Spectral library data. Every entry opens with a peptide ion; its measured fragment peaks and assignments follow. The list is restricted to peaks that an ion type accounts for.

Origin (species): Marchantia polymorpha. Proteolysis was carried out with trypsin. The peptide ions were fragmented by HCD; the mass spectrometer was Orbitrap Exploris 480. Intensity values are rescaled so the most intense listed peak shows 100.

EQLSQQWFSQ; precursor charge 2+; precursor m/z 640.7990
120.081 / 51 immonium F; 129.066 / 17 y1-H2O; 130.050 / 46 y1-NH3; 147.076 / 94 y1; 159.091 / 41 immonium W
201.123 / 6 internal-LS; 216.098 / 25 y2-H2O; 217.082 / 31 y2-NH3; 234.108 / 100 y2; 240.098 / 30 b2-H2O
241.082 / 5 b2-NH3; 257.124 / 8 internal-QQ; 258.108 / 24 b2; 287.150 / 5 internal-QW-CO; 306.159 / 9 internal-WF-CO
315.145 / 7 internal-QW; 334.155 / 5 internal-WF; 344.156 / 14 internal-SQQ; 353.181 / 16 b3-H2O; 363.167 / 6 y3-H2O
371.192 / 8 b3; 381.177 / 9 y3; 440.213 / 9 b4-H2O; 457.240 / 8 internal-QLSQ; 530.235 / 9 internal-SQQW
568.270 / 8 b5-H2O; 696.331 / 7 b6-H2O; 714.341 / 9 b6; 882.408 / 6 b7-H2O; 900.421 / 6 b7
Match confidence: 99%

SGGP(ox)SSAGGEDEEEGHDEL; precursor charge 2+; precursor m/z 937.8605
145.061 / 8 b2; 171.076 / 12 internal-GP(ox); 173.092 / 18 internal-P(ox)S-CO; 183.076 / 15 internal-P(ox)S-H2O; 201.087 / 15 internal-P(ox)S
240.097 / 9 internal-GP(ox)S-H2O; 258.108 / 9 internal-GP(ox)S; 315.129 / 14 b4; 384.151 / 15 b5-H2O; 402.161 / 11 b5
439.156 / 10 internal-EGHD; 453.172 / 15 internal-EEGH; 471.182 / 12 b6-H2O; 513.229 / 25 y4; 542.219 / 15 b7-H2O
570.250 / 33 y5; 681.283 / 8 y6-H2O; 699.294 / 19 y6; 828.332 / 17 y7; 837.323 / 15 y16++
865.833 / 12 y17++; 957.379 / 17 y8; 1072.405 / 20 y9; 1201.442 / 10 y10; 1258.467 / 26 y11
1297.479 / 19 y12-H2O; 1315.490 / 100 y12; 1368.515 / 10 y13-H2O; 1386.526 / 52 y13; 1473.559 / 31 y14
1560.589 / 14 y15
Match confidence: 90%

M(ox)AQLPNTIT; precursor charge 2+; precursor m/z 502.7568
120.065 / 31 y1; 191.085 / 21 a2; 219.079 / 22 b2; 295.140 / 31 internal-PNT-H2O; 313.150 / 35 internal-PNT
347.138 / 100 b3; 396.224 / 18 b4-CH4SO; 426.234 / 11 internal-LPNT; 432.227 / 20 a4; 460.222 / 86 b4
671.317 / 18 b6; 754.354 / 16 b7-H2O; 772.365 / 18 b7
Match confidence: 99%

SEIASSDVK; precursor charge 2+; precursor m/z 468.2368
129.102 / 18 y1-H2O; 130.086 / 8 y1-NH3; 147.113 / 25 y1; 157.133 / 7 internal-IA-CO; 159.076 / 7 internal-AS
185.128 / 10 internal-IA; 189.087 / 100 a2; 217.082 / 99 b2; 246.181 / 36 y2; 272.087 / 4 internal-SSD-H2O
290.098 / 15 internal-SSD; 330.165 / 10 b3; 360.198 / 9 y7++; 361.135 / 19 internal-ASSD; 361.207 / 8 y3
389.165 / 4 internal-SSDV; 448.240 / 13 y4; 535.271 / 37 y5; 588.298 / 7 y6-H2O; 606.308 / 80 y6
719.392 / 61 y7
Match confidence: 99%